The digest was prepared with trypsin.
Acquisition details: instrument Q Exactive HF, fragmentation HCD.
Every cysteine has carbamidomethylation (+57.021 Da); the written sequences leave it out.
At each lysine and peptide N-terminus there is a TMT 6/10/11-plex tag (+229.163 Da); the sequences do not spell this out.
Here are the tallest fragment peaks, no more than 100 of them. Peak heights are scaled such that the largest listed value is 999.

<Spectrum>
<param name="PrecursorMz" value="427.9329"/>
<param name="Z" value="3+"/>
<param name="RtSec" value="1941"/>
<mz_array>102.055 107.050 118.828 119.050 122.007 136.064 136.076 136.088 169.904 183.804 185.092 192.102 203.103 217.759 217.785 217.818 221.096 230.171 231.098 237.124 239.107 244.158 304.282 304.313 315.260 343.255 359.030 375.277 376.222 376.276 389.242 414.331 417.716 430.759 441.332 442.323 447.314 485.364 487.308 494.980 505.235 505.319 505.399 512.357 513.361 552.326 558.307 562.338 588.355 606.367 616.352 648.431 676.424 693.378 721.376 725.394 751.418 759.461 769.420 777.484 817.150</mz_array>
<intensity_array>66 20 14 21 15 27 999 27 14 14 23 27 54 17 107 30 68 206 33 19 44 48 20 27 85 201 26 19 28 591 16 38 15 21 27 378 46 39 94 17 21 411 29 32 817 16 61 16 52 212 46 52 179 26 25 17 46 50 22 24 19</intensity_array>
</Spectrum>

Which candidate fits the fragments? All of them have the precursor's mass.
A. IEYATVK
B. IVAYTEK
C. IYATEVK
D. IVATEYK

The peptide is IVAYTEK (B). Matched fragment ions of the b and y series: 2 for A, 7 for B, 2 for C and 5 for D.

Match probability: 99%
Peak annotations: y1 +K (376.276) | y2 +E (505.319) | y3 +T (606.367) | b1 +I (343.255) | b2 +V (442.323) | b3 +A (513.361) | b4 +Y (676.424) | y2-H2O (487.308) | y2-H2O²⁺ (244.158) | y3-H2O (588.355) | y4-H2O (751.418) | b5-H2O (759.461) | a1 (315.260) | a2 (414.331) | a3 (485.364) | a4 (648.431) | internal TE-CO (203.103) | internal TE (231.098) | immonium E (102.055) | immonium Y (136.076) | tag ion (230.171)